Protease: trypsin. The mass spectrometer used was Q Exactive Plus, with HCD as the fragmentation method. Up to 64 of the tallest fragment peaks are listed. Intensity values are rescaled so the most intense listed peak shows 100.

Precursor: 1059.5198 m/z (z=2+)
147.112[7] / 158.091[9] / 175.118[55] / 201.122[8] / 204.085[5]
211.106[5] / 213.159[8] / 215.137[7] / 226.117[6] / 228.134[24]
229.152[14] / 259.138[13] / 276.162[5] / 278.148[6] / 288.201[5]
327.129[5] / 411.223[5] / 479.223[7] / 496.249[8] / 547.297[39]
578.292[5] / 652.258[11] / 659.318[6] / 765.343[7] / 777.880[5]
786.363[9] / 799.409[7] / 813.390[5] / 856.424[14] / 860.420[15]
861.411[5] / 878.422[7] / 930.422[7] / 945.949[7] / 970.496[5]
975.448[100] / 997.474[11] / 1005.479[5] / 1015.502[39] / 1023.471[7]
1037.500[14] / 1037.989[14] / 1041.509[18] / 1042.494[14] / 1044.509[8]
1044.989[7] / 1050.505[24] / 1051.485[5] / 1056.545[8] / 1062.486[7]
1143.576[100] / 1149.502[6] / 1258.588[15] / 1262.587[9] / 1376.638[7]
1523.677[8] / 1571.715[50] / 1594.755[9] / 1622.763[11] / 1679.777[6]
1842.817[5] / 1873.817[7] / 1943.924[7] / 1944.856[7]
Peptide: VQYRPSEDSSLGGFVGYTR
Conf.: 99%
Alternatives: none close
Mods: none
Formula: C93H140N26O31
Monoisotopic mass: 2117.0178 Da
Share of listed intensity explained: 67%
Backbone bonds with an ion: 14 of 18
Measured neutral mass: 2117.025 Da
Residues whose order the peaks leave open: V1-Q2, Y3-R4, P5-E7
Peak identities:
147.112[7] ? / 158.091[9] y1-NH3 / 175.118[55] y1 / 201.122[8] int SL / 204.085[5] ?
211.106[5] b2-NH3 / 213.159[8] ? / 215.137[7] ? / 226.117[6] ? / 228.134[24] b2
229.152[14] ? / 259.138[13] y2-NH3 / 276.162[5] y2 / 278.148[6] ? / 288.201[5] ?
327.129[5] ? / 411.223[5] ? / 479.223[7] y4-NH3 / 496.249[8] y4 / 547.297[39] b4
578.292[5] y5-NH3 / 652.258[11] ? / 659.318[6] ? / 765.343[7] ? / 777.880[5] ?
786.363[9] y15²⁺ / 799.409[7] y7 / 813.390[5] ? / 856.424[14] y8 / 860.420[15] b7
861.411[5] ? / 878.422[7] ? / 930.422[7] ? / 945.949[7] y17²⁺ / 970.496[5] ?
975.448[100] b8 / 997.474[11] ? / 1005.479[5] ? / 1015.502[39] ? / 1023.471[7] ?
1037.500[14] ? / 1037.989[14] ? / 1041.509[18] ? / 1042.494[14] ? / 1044.509[8] ?
1044.989[7] ? / 1050.505[24] parent-H2O²⁺ / 1051.485[5] ? / 1056.545[8] y10 / 1062.486[7] b9
1143.576[100] y11 / 1149.502[6] b10 / 1258.588[15] y12 / 1262.587[9] b11 / 1376.638[7] b13
1523.677[8] b14 / 1571.715[50] y15 / 1594.755[9] ? / 1622.763[11] b15 / 1679.777[6] b16
1842.817[5] ? / 1873.817[7] ? / 1943.924[7] b18 / 1944.856[7] ?